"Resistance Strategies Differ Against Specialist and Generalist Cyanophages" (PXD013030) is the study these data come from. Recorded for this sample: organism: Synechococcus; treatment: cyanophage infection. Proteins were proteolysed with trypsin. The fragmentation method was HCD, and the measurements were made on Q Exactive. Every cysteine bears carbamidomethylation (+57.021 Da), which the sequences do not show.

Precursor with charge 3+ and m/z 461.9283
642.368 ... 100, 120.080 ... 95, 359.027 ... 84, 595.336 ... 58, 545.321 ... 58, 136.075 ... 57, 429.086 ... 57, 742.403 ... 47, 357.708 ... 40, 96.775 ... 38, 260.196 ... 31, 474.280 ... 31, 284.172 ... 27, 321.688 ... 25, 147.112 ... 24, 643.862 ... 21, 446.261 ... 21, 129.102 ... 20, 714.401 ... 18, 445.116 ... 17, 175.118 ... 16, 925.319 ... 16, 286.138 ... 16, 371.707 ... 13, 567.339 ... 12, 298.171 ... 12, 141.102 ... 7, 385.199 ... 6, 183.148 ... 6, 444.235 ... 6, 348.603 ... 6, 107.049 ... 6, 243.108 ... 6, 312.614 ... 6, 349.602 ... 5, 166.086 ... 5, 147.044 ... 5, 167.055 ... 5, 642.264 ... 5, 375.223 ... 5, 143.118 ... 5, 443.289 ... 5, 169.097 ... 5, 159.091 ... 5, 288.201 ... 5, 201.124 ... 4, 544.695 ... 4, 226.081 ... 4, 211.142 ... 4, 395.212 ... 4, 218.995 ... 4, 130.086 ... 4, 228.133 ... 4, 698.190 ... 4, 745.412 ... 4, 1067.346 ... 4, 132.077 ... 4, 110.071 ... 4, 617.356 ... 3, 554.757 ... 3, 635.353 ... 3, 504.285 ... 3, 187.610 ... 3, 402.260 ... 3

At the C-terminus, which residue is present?
Arginine (R).

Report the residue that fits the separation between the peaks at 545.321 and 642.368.
gap=97.047; residue=proline (P); residue mass=97.053

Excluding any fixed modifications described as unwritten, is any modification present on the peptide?
Nope.

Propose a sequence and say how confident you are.
- PMRPLFPAWLR 0.99

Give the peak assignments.
immonium F 120.080, internal PA-CO 141.102, immonium W 159.091, internal PA 169.097, y1 175.118, internal PL-CO 183.148, internal PL 211.142, y2 288.201, b5^2+ 298.171, y5^2+ 321.688, b6^2+ 371.707, b3 385.199, y3 474.280, y4 545.321, a5 567.339, b5 595.336, y10-NH3^2+ 635.353, y5 642.368, y10^2+ 643.862, b6 742.403

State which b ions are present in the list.
b3, b5 and b6.

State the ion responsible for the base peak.
m/z: 642.368 | Ion: y5 | Description: the last 5 residues (PAWLR), charge 1+